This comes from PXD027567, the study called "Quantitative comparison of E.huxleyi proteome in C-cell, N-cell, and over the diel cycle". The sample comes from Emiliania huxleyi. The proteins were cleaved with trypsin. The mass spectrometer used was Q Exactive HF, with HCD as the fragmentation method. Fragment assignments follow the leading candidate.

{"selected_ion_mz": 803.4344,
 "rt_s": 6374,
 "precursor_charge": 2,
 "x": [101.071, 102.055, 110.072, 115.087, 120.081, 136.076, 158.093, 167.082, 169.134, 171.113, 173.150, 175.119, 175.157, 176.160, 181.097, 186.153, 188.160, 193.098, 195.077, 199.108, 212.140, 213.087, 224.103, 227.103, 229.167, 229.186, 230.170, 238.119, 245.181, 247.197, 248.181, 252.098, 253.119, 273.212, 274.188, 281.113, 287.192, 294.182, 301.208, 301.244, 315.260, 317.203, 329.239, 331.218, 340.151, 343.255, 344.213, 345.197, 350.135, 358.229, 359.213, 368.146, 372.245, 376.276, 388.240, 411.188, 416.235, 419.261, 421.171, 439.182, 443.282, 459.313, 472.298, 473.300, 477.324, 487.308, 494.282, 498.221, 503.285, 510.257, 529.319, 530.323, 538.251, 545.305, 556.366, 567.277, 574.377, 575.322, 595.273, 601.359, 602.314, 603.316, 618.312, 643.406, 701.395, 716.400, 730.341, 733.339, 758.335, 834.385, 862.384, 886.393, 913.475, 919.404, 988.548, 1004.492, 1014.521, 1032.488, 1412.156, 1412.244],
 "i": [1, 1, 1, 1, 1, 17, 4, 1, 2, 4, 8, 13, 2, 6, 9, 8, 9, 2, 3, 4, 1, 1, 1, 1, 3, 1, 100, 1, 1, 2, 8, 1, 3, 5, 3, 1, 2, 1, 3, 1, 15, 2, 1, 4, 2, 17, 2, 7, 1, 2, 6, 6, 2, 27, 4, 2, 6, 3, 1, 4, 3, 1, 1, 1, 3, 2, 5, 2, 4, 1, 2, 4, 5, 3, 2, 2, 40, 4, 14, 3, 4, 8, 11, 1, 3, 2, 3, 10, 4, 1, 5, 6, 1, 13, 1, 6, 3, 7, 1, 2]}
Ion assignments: y1 +K[TMT6plex] 376.28, y2 +T 477.32, y3 +P 574.38, y7 988.55, b1 +[TMT6plex]-I 343.26, b2 +C[Carbamidomethyl] 503.29, b3 +D 618.31, b4 +D 733.34, b5 +E 862.38, b6 +G 919.40, b7 +I 1032.49, y2-H2O 459.31, y3-H2O 556.37, a1 315.26, a5 834.39, a7 1004.49, Imm-E 102.06, tag ion 230.17
Possible sequences:
1) [TMT6plex]-IC[Carbamidomethyl]DDEGIPTK[TMT6plex]	high
Formula: C63[13C]8H118N14[15N]2O23S
Monoisotopic mass: 1604.8486 Da
Mass error: +3.5 ppm
Intensity explained: 48%
Backbone bonds with an ion: 9 of 9
Species: Emiliania huxleyi